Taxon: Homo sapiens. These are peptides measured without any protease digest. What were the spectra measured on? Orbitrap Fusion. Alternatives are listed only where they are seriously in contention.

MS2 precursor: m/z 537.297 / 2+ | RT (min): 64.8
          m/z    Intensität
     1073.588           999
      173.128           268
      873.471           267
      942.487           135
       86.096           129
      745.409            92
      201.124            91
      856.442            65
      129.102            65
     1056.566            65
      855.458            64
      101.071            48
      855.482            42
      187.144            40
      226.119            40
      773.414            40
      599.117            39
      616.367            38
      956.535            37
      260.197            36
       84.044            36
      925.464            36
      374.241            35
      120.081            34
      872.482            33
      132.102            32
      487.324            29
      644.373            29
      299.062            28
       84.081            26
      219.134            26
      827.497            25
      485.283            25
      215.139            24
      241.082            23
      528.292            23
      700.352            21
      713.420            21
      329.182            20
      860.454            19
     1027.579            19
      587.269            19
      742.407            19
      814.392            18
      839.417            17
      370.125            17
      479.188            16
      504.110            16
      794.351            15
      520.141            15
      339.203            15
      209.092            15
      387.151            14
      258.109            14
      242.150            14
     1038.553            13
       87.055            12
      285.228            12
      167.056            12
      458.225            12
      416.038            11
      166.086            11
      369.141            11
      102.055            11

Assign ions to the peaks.
parent at 1073.588; a2 at 173.128; y7 at 873.471; b8 at 942.487; L/I immonium at 86.096; y6 at 745.409; b2 at 201.124; y7-NH3 at 856.442; y7-H2O at 855.458; Q immonium at 101.071; y5 at 616.367; y2 at 260.197; E-H2O immonium at 84.044; b8-NH3 at 925.464; y3 at 374.241; y1 at 132.102; y4 at 487.324; K-NH3 immonium at 84.081; parent-H2O++ at 528.292; b6 at 700.352; b3 at 329.182; b5 at 587.269; b7 at 814.392; internal QEE at 387.151; internal QE at 258.109; internal LQ at 242.150; N immonium at 87.055; b4 at 458.225; internal QEE-H2O at 369.141; E immonium at 102.055

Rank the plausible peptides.
SLQEELNKL - high, 99%

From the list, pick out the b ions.
b2, b3, b4, b5, b6, b7 and b8.

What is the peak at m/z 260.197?
The m/z 260.197 peak is y2, meaning the last 2 residues (KL), charge 1+.

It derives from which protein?
Cell cycle progression protein 1 (CCPG1, Q9ULG6), residues 323 to 331.

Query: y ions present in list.
y1, y2, y3, y4, y5, y6 and y7.